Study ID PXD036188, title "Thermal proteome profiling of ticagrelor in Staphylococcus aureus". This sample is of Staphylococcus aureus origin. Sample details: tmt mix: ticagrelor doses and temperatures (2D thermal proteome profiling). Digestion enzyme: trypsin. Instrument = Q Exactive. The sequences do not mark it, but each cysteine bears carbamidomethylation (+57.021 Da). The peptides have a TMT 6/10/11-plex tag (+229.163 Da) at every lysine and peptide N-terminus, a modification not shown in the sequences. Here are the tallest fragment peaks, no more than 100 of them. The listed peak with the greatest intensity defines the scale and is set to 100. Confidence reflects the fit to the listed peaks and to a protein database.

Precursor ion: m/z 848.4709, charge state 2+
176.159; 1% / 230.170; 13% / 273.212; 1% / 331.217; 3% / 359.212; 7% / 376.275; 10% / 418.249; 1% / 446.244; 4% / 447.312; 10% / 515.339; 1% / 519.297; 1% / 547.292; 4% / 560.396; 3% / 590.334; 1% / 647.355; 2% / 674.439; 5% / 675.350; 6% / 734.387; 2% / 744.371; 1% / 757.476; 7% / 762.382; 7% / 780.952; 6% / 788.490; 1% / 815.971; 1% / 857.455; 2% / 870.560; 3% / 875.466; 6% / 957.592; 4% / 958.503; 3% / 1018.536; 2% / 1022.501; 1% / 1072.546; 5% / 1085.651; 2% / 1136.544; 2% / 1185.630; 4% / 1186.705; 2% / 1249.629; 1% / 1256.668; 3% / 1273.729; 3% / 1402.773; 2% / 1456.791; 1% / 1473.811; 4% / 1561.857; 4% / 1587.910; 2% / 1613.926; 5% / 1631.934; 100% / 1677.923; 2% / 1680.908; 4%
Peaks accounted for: tag ion at 230.17, a1 at 331.22, b1 at 359.21, y1 at 376.28, a2 at 418.25, b2 at 446.24, y2 at 447.31, a3 at 519.30, b3 at 547.29, y3 at 560.40, a4 at 647.36, y4 at 674.44, b4 at 675.35, a5 at 734.39, b5-H2O at 744.37, y5-CH4SO at 757.48, b5 at 762.38, b6-H2O at 857.46, y6-CH4SO at 870.56, b6 at 875.47, y7-CH4SO at 957.59, b7-CH4SO at 958.50, b7 at 1022.50, b8-CH4SO at 1072.55, y8-CH4SO at 1085.65, b8 at 1136.54, b9-CH4SO at 1185.63, y9-CH4SO at 1186.71, b9 at 1249.63, b10-CH4SO at 1256.67, y10-CH4SO at 1273.73
Interpretation: ESTQSLM[Oxidation]NIAK (prob. 99%)
Modified residues: oxidation on M7 | Formula: C66[13C]8H128N16[15N]2O24S | Calculated mass: 1694.9279 Da | Share of listed intensity explained: 48% | Backbone bonds with an ion: 10 of 10 | Precursor neutral mass: 1694.927 Da | Order taken from the database: none